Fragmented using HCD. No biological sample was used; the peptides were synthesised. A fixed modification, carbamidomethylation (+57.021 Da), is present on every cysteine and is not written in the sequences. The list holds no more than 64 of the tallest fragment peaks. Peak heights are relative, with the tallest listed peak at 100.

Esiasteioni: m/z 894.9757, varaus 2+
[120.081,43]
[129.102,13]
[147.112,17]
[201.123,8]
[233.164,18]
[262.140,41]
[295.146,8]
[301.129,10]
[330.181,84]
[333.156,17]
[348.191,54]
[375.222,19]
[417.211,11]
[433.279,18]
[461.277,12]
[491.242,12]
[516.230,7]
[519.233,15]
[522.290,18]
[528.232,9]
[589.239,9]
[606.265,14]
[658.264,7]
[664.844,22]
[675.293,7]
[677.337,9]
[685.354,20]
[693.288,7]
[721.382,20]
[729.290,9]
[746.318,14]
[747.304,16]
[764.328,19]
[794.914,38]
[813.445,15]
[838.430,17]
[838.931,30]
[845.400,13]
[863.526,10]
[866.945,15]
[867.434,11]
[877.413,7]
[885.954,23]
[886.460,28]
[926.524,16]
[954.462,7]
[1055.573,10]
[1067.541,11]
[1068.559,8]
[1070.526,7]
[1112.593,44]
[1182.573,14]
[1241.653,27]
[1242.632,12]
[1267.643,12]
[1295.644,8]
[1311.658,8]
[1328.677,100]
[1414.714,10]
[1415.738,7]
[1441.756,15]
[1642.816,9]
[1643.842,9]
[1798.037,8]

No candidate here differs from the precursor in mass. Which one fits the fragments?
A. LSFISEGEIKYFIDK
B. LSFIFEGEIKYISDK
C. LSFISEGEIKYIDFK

Candidate A, LSFISEGEIKYFIDK. Matches (b and y ions) = 23 for A, 12 for B and 20 for C.

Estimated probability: 99%
Annotated peaks:
147.112: y(1) +K
262.140: y(2) +D
375.222: y(3) +I
522.290: y(4) +F
685.354: y(5) +Y
813.445: y(6) +K
926.524: y(7) +I
1055.573: y(8) +E
1112.593: y(9) +G
1241.653: y(10) +E
1328.677: y(11) +S
664.844: y(11)²⁺
1441.756: y(12) +I
721.382: y(12)²⁺
794.914: y(13)²⁺ +F
838.430: y(14)²⁺ +S
201.123: b(2) +LS
348.191: b(3) +F
461.277: b(4) +I
677.337: b(6) +SE
1267.643: b(11)
1414.714: b(12) +F
1642.816: b(14) +ID
129.102: y(1)-H2O
1311.658: y(11)-NH3
330.181: b(3)-H2O
845.400: b(8)-H2O
433.279: a(4)
885.954: p-H2O²⁺
886.460: p-NH3²⁺
120.081: immonium F
838.931: y(14)²⁺ M+1